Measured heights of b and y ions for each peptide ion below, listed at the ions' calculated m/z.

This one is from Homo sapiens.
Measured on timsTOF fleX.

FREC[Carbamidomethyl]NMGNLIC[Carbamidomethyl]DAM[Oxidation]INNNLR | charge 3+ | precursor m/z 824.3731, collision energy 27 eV
698.302,"1.000" [b11^2] 618.777,"0.823" [y10^2] 561.745,"0.709" [b9^2] 630.332,"0.660" [y5] 481.248,"0.589" [y8^2] 402.246,"0.518" [y3] 791.334,"0.511" [b13^2] 618.287,"0.468" [b10^2] 1236.546,"0.468" [y10] 593.250,"0.397" [b4]
1009.398,"0.362" [b8] 890.451,"0.340" [y7] 1122.482,"0.241" [b9] 516.289,"0.192" [y4] 743.416,"0.170" [y6]

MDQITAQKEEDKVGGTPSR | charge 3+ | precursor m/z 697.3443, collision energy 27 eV
401.233,"1.000" [y8^2] 517.273,"0.818" [y5] 1045.498,"0.791" [b9] 673.363,"0.746" [y7] 758.869,"0.718" [b13^2] 359.204,"0.682" [y3] 751.384,"0.609" [y14^2] 858.450,"0.582" [y16^2] 709.335,"0.563" [b12^2] 715.865,"0.555" [y13^2]
922.479,"0.555" [y17^2] 660.302,"0.500" [b6] 574.294,"0.345" [y6] 1289.568,"0.309" [b11] 651.836,"0.200" [y12^2] 375.133,"0.182" [b3] 801.908,"0.091" [y15^2]

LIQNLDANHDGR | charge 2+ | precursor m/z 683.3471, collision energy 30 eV
669.306,"1.000" [y6] 598.269,"0.783" [y5] 469.277,"0.594" [b4] 355.234,"0.581" [b3] 347.167,"0.510" [y3] 1139.519,"0.482" [y10] 897.417,"0.461" [y8] 1011.460,"0.413" [y9] 484.226,"0.399" [y4] 784.333,"0.350" [y7]
1134.554,"0.336" [b10] 697.388,"0.308" [b6] 582.361,"0.224" [b5] 882.468,"0.175" [b8]

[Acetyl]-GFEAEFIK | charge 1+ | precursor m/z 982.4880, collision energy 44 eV
407.265,"1.000" [y3] 576.230,"0.763" [b5] 723.298,"0.684" [b6] 447.187,"0.342" [b4] 536.308,"0.276" [y4]

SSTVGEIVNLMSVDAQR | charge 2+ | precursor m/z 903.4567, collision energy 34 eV
675.342,"1.000" [y6] 1218.604,"0.684" [b12] 1000.531,"0.590" [b10] 374.215,"0.487" [y3] 1132.578,"0.487" [y10] 806.383,"0.461" [y7] 1033.510,"0.427" [y9] 674.336,"0.402" [b7]

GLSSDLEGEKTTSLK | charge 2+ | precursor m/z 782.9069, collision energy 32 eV
460.204,"1.000" [b5] 677.419,"0.750" [y6] 258.145,"0.702" [b3] 573.288,"0.607" [b6] 1105.610,"0.548" [y10] 992.526,"0.512" [y9] 448.277,"0.286" [y4] 863.483,"0.262" [y8] 702.330,"0.250" [b7] 759.352,"0.214" [b8]

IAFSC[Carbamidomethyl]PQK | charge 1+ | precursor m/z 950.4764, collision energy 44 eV
619.287,"1.000" [y5] 372.224,"0.867" [y3] 579.260,"0.734" [b5] 804.371,"0.699" [b7] 766.355,"0.620" [y6] 532.255,"0.301" [y4]

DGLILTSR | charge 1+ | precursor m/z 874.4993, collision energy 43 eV
759.472,"1.000" [y7] 613.356,"0.910" [b6] 589.367,"0.854" [y5] 286.140,"0.629" [b3] 512.308,"0.562" [b5]

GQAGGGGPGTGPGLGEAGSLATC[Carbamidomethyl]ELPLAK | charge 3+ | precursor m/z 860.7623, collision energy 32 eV
428.287,"1.000" [y4] 740.332,"0.769" [b10] 920.977,"0.636" [y19^2] 1064.512,"0.504" [b14] 758.887,"0.496" [y15^2] 830.444,"0.488" [y7] 931.492,"0.463" [y8] 1259.666,"0.421" [y12] 1330.703,"0.364" [y13] 1115.613,"0.339" [y10]
1002.529,"0.331" [y9] 1121.533,"0.314" [b15] 1378.635,"0.240" [b18]

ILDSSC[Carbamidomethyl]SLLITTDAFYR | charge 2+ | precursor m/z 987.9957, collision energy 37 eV
429.234,"1.000" [b4] 986.494,"0.832" [y8] 556.288,"0.811" [y4] 989.497,"0.726" [b9] 676.297,"0.716" [b6] 873.410,"0.684" [y7] 772.362,"0.621" [y6] 342.202,"0.589" [b3] 485.251,"0.568" [y3] 671.315,"0.547" [y5]
1102.581,"0.495" [b10] 876.413,"0.400" [b8] 1299.694,"0.347" [y11] 1419.704,"0.305" [b13] 1099.578,"0.105" [y9]

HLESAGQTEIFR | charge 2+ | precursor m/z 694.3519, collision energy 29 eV
850.442,"1.000" [y7] 538.262,"0.867" [b5] 824.390,"0.722" [b8] 1137.553,"0.567" [y10] 1008.511,"0.467" [y9] 793.420,"0.378" [y6] 723.342,"0.344" [b7] 953.432,"0.289" [b9] 921.479,"0.211" [y8]

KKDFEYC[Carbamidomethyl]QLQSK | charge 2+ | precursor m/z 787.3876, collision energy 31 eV
372.224,"1.000" [b3] 1317.578,"0.952" [y10] 811.398,"0.730" [b6] 1202.551,"0.651" [y9] 648.335,"0.476" [b5]

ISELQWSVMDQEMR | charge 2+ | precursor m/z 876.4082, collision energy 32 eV
943.488,"1.000" [b8] 809.328,"0.951" [y6] 571.309,"0.754" [b5] 995.428,"0.721" [y8] 1317.614,"0.721" [b11]

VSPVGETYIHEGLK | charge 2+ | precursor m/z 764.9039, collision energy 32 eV
960.515,"1.000" [y8] 569.293,"0.724" [b6] 446.261,"0.628" [y4] 670.341,"0.628" [b7] 583.320,"0.581" [y5] 696.404,"0.552" [y6] 833.404,"0.438" [b8] 1146.579,"0.438" [y10] 1342.700,"0.362" [y12] 383.229,"0.314" [b4]
317.218,"0.124" [y3] 859.467,"0.086" [y7]